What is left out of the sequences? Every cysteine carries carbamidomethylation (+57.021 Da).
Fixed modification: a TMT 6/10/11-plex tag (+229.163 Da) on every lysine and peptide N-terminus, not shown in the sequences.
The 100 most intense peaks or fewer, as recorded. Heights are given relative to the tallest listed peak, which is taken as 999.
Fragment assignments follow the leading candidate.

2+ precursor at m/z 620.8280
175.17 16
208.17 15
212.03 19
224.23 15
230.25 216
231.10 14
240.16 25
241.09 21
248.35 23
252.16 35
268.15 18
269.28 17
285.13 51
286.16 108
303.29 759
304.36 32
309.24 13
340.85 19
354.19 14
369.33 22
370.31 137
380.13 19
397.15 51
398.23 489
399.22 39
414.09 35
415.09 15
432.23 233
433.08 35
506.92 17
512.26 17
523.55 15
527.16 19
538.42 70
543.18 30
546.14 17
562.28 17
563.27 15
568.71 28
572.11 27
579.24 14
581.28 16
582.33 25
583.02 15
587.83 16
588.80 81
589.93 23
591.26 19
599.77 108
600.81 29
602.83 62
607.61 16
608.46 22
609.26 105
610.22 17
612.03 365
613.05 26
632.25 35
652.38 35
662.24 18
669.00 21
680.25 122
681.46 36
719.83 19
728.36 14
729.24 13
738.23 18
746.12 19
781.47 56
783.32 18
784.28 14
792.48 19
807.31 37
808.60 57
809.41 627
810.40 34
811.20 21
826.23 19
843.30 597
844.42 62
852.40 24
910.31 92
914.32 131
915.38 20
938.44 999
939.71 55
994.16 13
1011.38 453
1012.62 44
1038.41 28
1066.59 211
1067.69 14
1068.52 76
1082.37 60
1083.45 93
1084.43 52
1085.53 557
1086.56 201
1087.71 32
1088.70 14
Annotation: 938.44 is b7; 303.29 is y2; 809.41 is b6; 843.30 is y7; 398.23 is b2; 612.03 is precursor-H2O++; 432.23 is y3; 1066.59 is b8; 370.31 is a2; 914.32 is y8; 680.25 is b5; 286.16 is y2-NH3; 609.26 is b4; 844.42 is y7 iso1; 285.13 is y2-H2O; 399.22 is b2 iso1; 652.38 is a5; 414.09 is y3-H2O; 433.08 is y3 iso1; 632.25 is y5; 810.40 is b6 iso1; 543.18 is y4-H2O; 915.38 is y8 iso1; 610.22 is b4 iso1; 1067.69 is b8 iso1
Shortlist:
1. PAPNAEEQR (near certain)
PTMs: only the fixed ones; Molecular formula: C49[13C]4H86N15[15N]O18; Error: +0.3 ppm; Explained intensity: 60%; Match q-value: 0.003; Protein: ZZ-type domain-containing protein (PAPYR_6904, A0ABQ8UJT9); Position in protein: 360-368; Measured neutral mass: 1239.641 Da; Order not shown by the fragments: P3-N4

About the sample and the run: The sample originates from Paratrimastix pyriformis. Recorded for this sample: material: cells; tmt channels: differential centrifugation subcellular fractions (LOPIT). Proteins were cut into peptides with trypsin. Instrument and fragmentation method: Orbitrap Fusion, CID. Low-resolution MS/MS; allow 0.5 m/z on fragment masses.